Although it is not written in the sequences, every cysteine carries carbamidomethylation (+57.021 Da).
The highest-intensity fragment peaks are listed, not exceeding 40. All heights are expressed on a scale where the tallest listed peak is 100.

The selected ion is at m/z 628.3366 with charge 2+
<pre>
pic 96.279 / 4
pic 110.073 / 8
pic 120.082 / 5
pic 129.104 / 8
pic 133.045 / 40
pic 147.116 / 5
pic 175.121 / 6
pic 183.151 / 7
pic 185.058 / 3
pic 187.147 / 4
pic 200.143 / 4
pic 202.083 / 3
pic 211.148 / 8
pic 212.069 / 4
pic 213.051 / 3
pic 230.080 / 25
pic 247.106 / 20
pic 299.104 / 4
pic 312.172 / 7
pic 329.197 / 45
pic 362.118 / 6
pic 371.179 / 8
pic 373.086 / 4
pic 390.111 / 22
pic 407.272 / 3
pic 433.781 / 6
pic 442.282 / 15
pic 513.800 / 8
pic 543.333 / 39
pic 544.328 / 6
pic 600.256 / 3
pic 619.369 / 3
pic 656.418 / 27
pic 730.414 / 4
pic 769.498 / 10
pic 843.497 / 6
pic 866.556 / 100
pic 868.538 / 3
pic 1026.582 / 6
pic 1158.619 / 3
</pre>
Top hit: DNCPLLTIPGR
Certainty: 0.99
PTMs: only the fixed ones; Molecular formula: C53H90N16O17S; Calculated mass: 1254.6391 Da; Precursor mass error: +15.6 ppm; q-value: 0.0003; Protein's organism: Homo sapiens; Measured neutral mass: 1254.659 Da; Order not shown by the fragments: D1-N2, P9-G10
Peak annotations:
133.045 imm C(cam)
175.121 y1
183.151 internal-PL-CO
202.083 a2
211.148 internal-PL
212.069 b2-H2O
213.051 b2-NH3
230.080 b2
312.172 y3-NH3
329.197 y3
362.118 a3
371.179 internal-CPL
373.086 b3-NH3
390.111 b3
433.781 y8(2+)
442.282 y4
513.800 y9(2+)
543.333 y5
600.256 b5
656.418 y6
769.498 y7
866.556 y8
1026.582 y9

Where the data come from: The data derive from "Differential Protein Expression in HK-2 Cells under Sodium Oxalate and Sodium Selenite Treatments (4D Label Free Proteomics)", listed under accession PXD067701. Material from Homo sapiens was analysed. Experimental condition: strain: HK-2; material: cells; treatment: sodium oxalate. Digested with trypsin. The spectra come from Q Exactive, and fragmentation was by HCD.